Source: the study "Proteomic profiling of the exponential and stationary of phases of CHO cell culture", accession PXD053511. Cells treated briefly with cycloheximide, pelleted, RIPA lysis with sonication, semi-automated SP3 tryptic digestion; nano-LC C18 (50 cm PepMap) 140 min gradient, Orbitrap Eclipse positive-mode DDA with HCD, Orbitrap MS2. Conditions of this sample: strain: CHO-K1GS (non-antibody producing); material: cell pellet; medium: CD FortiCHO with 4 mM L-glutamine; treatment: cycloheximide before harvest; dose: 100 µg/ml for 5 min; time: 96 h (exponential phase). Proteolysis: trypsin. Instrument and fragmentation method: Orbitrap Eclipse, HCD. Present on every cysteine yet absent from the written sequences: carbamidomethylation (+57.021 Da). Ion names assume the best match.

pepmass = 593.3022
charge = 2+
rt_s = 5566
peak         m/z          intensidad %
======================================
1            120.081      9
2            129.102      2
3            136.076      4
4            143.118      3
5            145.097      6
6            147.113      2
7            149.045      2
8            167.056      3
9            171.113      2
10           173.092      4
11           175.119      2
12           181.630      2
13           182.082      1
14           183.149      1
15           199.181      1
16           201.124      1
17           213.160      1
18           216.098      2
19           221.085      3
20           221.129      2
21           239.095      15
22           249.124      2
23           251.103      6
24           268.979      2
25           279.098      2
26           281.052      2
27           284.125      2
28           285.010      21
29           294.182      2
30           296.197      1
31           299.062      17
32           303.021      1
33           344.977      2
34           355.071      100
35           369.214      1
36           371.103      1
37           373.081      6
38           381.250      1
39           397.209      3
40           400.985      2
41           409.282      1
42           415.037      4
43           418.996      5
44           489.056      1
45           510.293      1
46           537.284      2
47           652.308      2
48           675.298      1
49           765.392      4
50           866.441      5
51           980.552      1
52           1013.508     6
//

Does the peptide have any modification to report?
None.

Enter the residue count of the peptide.
Residue count: 10.

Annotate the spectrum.
147.11 [y1 +K], 294.18 [y2 +F], 537.28 [y4 +GW], 652.31 [y5 +D], 765.39 [y6 +L], 866.44 [y7 +T], 1013.51 [y8 +F], 173.09 [b2 +TA], 129.10 [y1-H2O], 145.10 [a2], 120.08 [F immonium]

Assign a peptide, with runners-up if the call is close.
TAFTLDGWFK
Certainty: very high, 99%

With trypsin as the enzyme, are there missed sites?
Missed cleavages: none.